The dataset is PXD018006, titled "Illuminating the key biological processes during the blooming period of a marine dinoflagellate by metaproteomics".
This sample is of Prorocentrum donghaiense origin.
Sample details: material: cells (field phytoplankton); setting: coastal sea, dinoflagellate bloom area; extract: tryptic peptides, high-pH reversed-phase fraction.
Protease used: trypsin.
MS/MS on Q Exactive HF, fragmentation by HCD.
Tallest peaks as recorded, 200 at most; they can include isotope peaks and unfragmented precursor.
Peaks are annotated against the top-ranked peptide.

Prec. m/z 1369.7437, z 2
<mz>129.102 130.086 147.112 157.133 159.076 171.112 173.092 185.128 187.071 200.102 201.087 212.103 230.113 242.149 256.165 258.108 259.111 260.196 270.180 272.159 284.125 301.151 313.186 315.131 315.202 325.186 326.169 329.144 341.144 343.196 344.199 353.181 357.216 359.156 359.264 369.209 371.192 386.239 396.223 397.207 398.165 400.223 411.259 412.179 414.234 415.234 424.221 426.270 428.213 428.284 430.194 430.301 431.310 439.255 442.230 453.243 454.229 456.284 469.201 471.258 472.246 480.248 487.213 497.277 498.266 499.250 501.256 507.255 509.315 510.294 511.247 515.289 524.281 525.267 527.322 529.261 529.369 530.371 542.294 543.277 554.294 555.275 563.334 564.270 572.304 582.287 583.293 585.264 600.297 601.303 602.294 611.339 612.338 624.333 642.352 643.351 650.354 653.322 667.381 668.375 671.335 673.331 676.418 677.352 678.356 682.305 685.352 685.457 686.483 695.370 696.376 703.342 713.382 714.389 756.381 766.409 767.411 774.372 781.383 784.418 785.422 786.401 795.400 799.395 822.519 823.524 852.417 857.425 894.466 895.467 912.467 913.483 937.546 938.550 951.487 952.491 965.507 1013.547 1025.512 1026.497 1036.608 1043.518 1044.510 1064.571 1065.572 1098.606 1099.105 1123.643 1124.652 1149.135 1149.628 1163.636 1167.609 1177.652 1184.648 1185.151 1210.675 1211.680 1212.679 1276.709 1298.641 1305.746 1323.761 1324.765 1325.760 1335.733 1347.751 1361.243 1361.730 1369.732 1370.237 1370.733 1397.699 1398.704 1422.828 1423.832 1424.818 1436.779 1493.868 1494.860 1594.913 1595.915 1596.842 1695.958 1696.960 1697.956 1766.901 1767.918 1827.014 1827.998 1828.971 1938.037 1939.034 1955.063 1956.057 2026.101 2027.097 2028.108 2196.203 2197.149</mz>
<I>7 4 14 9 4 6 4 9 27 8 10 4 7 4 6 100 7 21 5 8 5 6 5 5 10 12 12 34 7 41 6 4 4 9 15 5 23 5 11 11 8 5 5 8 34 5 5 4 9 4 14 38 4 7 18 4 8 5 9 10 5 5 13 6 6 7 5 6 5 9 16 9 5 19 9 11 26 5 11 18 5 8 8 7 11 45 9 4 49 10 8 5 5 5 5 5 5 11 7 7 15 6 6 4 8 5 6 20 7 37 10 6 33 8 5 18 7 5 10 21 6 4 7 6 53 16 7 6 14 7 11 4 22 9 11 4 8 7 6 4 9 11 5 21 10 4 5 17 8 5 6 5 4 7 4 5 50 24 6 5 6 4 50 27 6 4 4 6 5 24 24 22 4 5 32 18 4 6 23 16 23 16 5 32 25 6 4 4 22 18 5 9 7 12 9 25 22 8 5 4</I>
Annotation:
| m/z | ion |
|---|---|
| 147.112 | y1 |
| 260.196 | y2 |
| 359.264 | y3 |
| 430.301 | y4 |
| 529.369 | y5 |
| 685.457 | y7 |
| 822.519 | y8 |
| 937.546 | y9 |
| 1036.608 | y10 |
| 1123.643 | y11 |
| 1210.675 | y12 |
| 1323.761 | y13 |
| 1422.828 | y14 |
| 1493.868 | y15 |
| 1594.913 | y16 |
| 1695.958 | y17 |
| 1827.014 | y18 |
| 1955.063 | y19 |
| 2026.101 | y20 |
| 1013.547 | y20^2 |
| 2196.203 | y22 |
| 1098.606 | y22^2 |
| 1149.135 | y23^2 |
| 1184.648 | y24^2 |
| 1276.709 | y26^2 |
| 187.071 | b2 |
| 258.108 | b3 |
| 371.192 | b4 |
| 442.230 | b5 |
| 543.277 | b6 |
| 600.297 | b7 |
| 713.382 | b8 |
| 784.418 | b9 |
| 1043.518 | b11 |
| 129.102 | y1-H2O |
| 130.086 | y1-NH3 |
| 1305.746 | y13-H2O |
| 1938.037 | y19-NH3 |
| 353.181 | b4-H2O |
| 424.221 | b5-H2O |
| 525.267 | b6-H2O |
| 582.287 | b7-H2O |
| 695.370 | b8-H2O |
| 766.409 | b9-H2O |
| 894.466 | b10-H2O |
| 1025.512 | b11-H2O |
| 1026.497 | b11-NH3 |
| 1298.641 | b14-H2O |
| 1397.699 | b15-H2O |
| 159.076 | a2 |
| 230.113 | a3 |
| 343.196 | a4 |
| 414.234 | a5 |
| 572.304 | a7 |
| 1369.732 | p^2 |
| 157.133 | int AI-CO |
| 171.112 | int GI |
| 173.092 | int AT |
| 185.128 | int AI |
| 200.102 | int AQ |
| 201.087 | int EA |
| 242.149 | int GIA |
| 256.165 | int AIA |
| 270.180 | int VVA |
| 272.159 | int TGI |
| 313.186 | int IAQ |
| 259.111 | b3 isotope |
| 344.199 | a4 isotope |
| 415.234 | a5 isotope |
| 530.371 | y5 isotope |
| 583.293 | b7-H2O isotope |
| 601.303 | b7 isotope |
| 696.376 | b8-H2O isotope |
| 714.389 | b8 isotope |
| 767.411 | b9-H2O isotope |
| 785.422 | b9 isotope |
| 823.524 | y8 isotope |
| 895.467 | b10-H2O isotope |
| 938.550 | y9 isotope |
| 1099.105 | y22^2 isotope |
| 1124.652 | y11 isotope |
| 1149.628 | y23^2 isotope |
| 1185.151 | y24^2 isotope |
| 1211.680 | y12 isotope |
| 1212.679 | y12 2nd isotope |
| 1324.765 | y13 isotope |
| 1325.760 | y13 2nd isotope |
| 1370.237 | p^2 isotope |
| 1370.733 | p^2 2nd isotope |
| 1398.704 | b15-H2O isotope |
| 1423.832 | y14 isotope |
| 1494.860 | y15 isotope |
| 1595.915 | y16 isotope |
| 1696.960 | y17 isotope |
| 1697.956 | y17 2nd isotope |
| 1939.034 | y19-NH3 isotope |
| 1956.057 | y19 isotope |
| 2027.097 | y20 isotope |
| 2028.108 | y20 2nd isotope |
Suggested sequence: GEAIATGIAQMTTAVISSVDHGVVAVIK
Chance of being right: 99%
Modified residues: none; Elemental formula: C119H204N32O39S; Monoisotopic mass: 2737.4684 Da; Intensity explained: 68%; Bond coverage: 25 of 27; Observed mass: 2737.473 Da